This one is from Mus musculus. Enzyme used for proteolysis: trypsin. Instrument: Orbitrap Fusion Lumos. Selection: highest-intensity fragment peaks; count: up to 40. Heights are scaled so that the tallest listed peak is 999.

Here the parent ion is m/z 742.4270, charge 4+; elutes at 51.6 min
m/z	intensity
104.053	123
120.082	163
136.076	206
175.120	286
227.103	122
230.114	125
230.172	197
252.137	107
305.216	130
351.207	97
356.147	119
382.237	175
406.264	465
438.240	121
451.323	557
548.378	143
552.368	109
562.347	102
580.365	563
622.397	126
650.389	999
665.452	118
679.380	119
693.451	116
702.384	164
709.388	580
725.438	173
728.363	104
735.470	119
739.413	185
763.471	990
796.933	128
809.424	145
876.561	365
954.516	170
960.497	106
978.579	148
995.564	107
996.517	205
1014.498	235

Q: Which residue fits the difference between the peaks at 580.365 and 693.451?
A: That is a gap of 113.086, so it matches leucine or isoleucine (L/I) (residue mass 113.084).

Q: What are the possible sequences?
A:
1. [TMTpro]-TPFLLVGTQIDLRDDPSTIEK[TMTpro] | 0.99

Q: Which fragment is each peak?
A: 120.082 -> imm F, 230.114 -> int(TQ), 305.216 -> tag ion, 406.264 -> b1, 451.323 -> y1, 562.347 -> y2-H2O, 580.365 -> y2, 622.397 -> a3, 650.389 -> b3, 693.451 -> y3, 739.413 -> y10^2+, 763.471 -> b4, 796.933 -> y11^2+, 876.561 -> b5, 978.579 -> y6

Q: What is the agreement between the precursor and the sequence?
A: Calc. m/z 742.4228, error +5.6 ppm.

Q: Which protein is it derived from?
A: Cell division control protein 42 homolog (Cdc42, P60766), residues 108 to 128.